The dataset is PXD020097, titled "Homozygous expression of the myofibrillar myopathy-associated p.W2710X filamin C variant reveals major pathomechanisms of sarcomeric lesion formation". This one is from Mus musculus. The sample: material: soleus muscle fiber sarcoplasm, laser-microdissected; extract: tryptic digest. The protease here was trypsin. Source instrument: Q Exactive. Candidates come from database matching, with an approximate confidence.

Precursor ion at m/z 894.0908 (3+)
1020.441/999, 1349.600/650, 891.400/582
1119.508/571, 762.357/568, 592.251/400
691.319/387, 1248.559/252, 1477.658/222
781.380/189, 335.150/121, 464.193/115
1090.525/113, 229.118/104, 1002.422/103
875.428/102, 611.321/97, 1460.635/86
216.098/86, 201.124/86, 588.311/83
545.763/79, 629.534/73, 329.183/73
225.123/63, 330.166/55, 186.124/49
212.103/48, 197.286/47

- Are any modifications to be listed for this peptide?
  Yes, as follows: carbamidomethylation on the N-terminus, oxidation on M3 and carbamidomethylation on C21.

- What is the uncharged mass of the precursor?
  2679.251 Da, calculated as (m/z − 1.00728) × 3.

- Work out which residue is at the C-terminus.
  Arginine, symbol R.

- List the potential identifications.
  (cam)-KKM(ox)DADLSQLQTEVEEAVQEC(cam)R - strong

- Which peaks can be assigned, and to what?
  b1+ (186.124), internal LS (201.124), internal SQ (216.098), internal DL (229.118), internal LSQ (329.183), internal TEV (330.166), y2+ (335.150), y3+ (464.193), b9++ (545.763), y4+ (592.251), y5+ (691.319), b13++ (781.380), b7+ (875.428), y7+ (891.400), y8-H2O+ (1002.422), y8+ (1020.441), b9+ (1090.525), y9+ (1119.508), y10+ (1248.559), y11+ (1349.600), y12-NH3+ (1460.635), y12+ (1477.658)

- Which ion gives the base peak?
  The peak at m/z 1020.441 is the ion y8+, which here means the last 8 residues (EEAVQECR), charge 1+.

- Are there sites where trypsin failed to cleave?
  Missed cleavages: 2; C-terminal to K1 and K2.

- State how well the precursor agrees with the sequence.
  Calc. m/z 894.0899, error +1.0 ppm.

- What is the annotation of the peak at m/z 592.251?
  The peak at m/z 592.251 is assigned to y4+, which represents the last 4 residues (QECR), charge 1+.